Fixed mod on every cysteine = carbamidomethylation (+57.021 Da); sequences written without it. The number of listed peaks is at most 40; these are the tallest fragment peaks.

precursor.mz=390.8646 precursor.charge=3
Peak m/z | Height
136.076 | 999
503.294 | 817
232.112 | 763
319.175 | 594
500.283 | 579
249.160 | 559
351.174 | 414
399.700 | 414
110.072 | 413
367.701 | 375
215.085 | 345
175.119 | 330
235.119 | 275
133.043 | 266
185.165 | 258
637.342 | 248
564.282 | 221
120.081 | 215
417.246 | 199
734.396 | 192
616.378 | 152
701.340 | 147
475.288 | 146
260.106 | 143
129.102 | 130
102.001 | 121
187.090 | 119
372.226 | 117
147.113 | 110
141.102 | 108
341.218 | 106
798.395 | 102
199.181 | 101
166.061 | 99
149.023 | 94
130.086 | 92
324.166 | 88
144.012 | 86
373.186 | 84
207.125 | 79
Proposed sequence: CVLPHM[Oxidation]IER, 99%
Modified residues: oxidation on M6; Monoisotopic mass: 1169.5685 Da; Precursor mass error: +2.9 ppm; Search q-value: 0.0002; Precursor neutral mass: 1169.572 Da; Order taken from the database: C1-V2, I7-E8
Fragment assignments:
110.072: H immonium
133.043: a1
175.119: y1
232.112: a2
260.106: b2
319.175: y5-CH4SO++
351.174: y5++
367.701: y6-CH4SO++
373.186: b3
399.700: y6++
417.246: y3
500.283: y4-CH4SO
564.282: y4
637.342: y5-CH4SO
701.340: y5
734.396: y6-CH4SO
798.395: y6

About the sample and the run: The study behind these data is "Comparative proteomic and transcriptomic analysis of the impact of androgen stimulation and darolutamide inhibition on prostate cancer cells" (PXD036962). The sample was obtained from Homo sapiens. Digestion enzyme: trypsin. Peptides were fragmented with HCD and the spectra were recorded on Q Exactive Plus.